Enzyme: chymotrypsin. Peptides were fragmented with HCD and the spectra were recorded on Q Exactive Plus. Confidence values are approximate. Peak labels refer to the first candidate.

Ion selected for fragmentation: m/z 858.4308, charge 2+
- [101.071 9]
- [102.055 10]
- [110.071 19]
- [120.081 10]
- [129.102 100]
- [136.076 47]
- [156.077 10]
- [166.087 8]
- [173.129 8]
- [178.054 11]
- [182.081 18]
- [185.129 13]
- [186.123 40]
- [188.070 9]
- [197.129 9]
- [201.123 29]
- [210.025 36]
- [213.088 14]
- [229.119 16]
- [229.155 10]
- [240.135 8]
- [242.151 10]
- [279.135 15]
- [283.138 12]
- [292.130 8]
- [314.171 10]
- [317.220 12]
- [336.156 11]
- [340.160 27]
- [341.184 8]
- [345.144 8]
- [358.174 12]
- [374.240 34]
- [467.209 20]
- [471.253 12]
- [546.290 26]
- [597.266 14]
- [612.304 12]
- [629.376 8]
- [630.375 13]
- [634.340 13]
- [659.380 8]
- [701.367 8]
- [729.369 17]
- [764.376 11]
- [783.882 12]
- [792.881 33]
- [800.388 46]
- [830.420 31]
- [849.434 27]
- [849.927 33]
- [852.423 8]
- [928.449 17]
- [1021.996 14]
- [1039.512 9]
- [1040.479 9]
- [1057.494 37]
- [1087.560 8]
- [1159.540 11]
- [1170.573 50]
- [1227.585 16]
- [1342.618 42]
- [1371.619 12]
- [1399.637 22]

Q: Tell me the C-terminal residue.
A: Leucine or isoleucine, i.e. L/I.

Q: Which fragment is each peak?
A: 317.220 [y3], 374.240 [y4], 546.290 [y6], 659.380 [y7], 701.367 [y13²⁺], 800.388 [b7], 928.449 [b8], 1057.494 [b9], 1170.573 [b10], 1227.585 [b11], 1342.618 [b12], 1399.637 [b13], 764.376 [b14²⁺], 792.881 [b15²⁺], 471.253 [y5-H2O], 1040.479 [b9-NH3], 783.882 [b15-H2O²⁺], 849.434 [parent-H2O²⁺], 849.927 [parent-NH3²⁺], 358.174 [GDGK internal], 101.071 [Q immonium], 102.055 [E immonium]

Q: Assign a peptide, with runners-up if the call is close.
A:
* GQERLTDQEIGDGKGL: 99%

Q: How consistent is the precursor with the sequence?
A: The calculated m/z is 858.4316, so the error is -0.9 ppm.

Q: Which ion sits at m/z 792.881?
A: m/z 792.881, ion b15²⁺, the first 15 residues (GQERLTDQEIGDGKG), charge 2+.

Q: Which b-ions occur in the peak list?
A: b7, b8, b9, b10, b11, b12, b13, b14 and b15.

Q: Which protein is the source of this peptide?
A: Brefeldin A-inhibited guanine nucleotide-exchange protein 2 (ARFGEF2, Q9Y6D5), residues 592 to 607.